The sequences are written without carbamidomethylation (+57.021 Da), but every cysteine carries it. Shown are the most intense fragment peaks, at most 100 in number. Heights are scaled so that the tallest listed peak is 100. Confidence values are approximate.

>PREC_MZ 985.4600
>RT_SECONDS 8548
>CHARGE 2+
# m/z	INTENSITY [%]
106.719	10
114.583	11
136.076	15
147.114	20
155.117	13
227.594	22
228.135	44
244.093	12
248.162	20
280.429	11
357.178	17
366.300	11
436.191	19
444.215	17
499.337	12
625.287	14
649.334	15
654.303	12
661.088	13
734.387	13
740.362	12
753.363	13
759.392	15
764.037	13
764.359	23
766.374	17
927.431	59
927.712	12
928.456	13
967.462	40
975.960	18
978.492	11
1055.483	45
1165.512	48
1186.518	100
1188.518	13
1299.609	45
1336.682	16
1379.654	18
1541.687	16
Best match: INEANQLMQYDQCLTK picked at isotope +1
Confidence: 90%
Next best: none
Modified residues: only the fixed ones
Explained intensity: 55%
Bond coverage: 11 of 15
Protein match: N-acetylgalactosaminyltransferase 7 (GALNT7, Q86SF2)
Protein's organism: Homo sapiens
Peak assignments: Imm-Y 136.076; y1 147.114; b2 228.135; internal NE 244.093; y2 248.162; b3 357.178; y5 649.334; y6 764.359; b7-NH3 766.374; y7 927.431; p-H2O^2 975.960; y8 1055.483; y9 1186.518; b10-NH3 1188.518; y10 1299.609; y12 1541.687

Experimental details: Source organism: Homo sapiens. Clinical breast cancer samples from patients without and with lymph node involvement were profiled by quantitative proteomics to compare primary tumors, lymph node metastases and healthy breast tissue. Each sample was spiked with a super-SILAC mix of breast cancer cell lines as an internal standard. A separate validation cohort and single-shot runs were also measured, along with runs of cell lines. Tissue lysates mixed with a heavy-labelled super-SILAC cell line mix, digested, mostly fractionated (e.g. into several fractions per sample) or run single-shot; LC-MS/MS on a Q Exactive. Cleaved with trypsin. Precursors were fragmented using HCD.